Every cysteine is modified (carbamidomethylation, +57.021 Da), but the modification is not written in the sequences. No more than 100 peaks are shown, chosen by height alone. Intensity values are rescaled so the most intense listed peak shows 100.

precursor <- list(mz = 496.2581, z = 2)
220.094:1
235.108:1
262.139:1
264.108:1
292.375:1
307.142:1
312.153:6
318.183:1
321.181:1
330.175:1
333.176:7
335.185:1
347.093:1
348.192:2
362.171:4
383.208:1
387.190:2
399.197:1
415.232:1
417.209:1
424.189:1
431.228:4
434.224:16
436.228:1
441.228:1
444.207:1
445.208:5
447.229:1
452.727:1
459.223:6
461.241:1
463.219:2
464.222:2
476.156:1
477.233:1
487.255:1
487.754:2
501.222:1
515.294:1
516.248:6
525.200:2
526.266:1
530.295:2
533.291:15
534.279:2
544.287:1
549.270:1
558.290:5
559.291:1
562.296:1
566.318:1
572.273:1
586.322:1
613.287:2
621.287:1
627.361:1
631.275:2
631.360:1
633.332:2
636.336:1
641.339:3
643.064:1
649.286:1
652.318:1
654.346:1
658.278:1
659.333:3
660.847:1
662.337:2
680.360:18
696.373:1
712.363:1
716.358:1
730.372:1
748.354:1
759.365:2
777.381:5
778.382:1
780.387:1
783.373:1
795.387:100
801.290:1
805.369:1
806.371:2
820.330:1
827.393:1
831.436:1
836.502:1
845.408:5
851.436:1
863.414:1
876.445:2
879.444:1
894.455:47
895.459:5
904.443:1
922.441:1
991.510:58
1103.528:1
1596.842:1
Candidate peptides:
1. PVDFVTADK, 0.99
Modified residues: none
Calculated monoisotopic mass: 990.5022 Da
Precursor mass error: -0.6 ppm
Explained intensity: 81%
From protein: Phosphoglycerate kinase 1 (Pgk1, P09411)
Position in protein: 283-291
Species: Mus musculus
Peptide ends: one end was not made by the enzyme
Peak assignments: 262.139 y2+, 333.176 y3+, 434.224 y4+, 533.291 y5+, 680.360 y6+, 795.387 y7+, 894.455 y8+, 312.153 b3+, 459.223 b4+, 558.290 b5+, 659.333 b6+, 730.372 b7+, 845.408 b8+, 777.381 y7-H2O+, 876.445 y8-H2O+, 712.363 b7-H2O+, 827.393 b8-H2O+, 431.228 a4+, 530.295 a5+, 487.255 parent-H2O++, 991.510 parent+, 348.192 internal FVT, 362.171 internal VDF, 461.241 internal VDFV, 463.219 internal DFVT, 464.222 internal DFVT iso1, 487.754 parent-H2O++ iso1, 559.291 b5+ iso1, 778.382 y7-H2O+ iso1, 895.459 y8+ iso1

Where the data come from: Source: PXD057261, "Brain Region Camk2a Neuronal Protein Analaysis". The biological source of the sample is Mus musculus. Sample conditions: extract: BONCAT-labelled protein enrichment (DBCO beads). Proteins were subjected to digestion with trypsin. The instrument used was timsTOF Pro.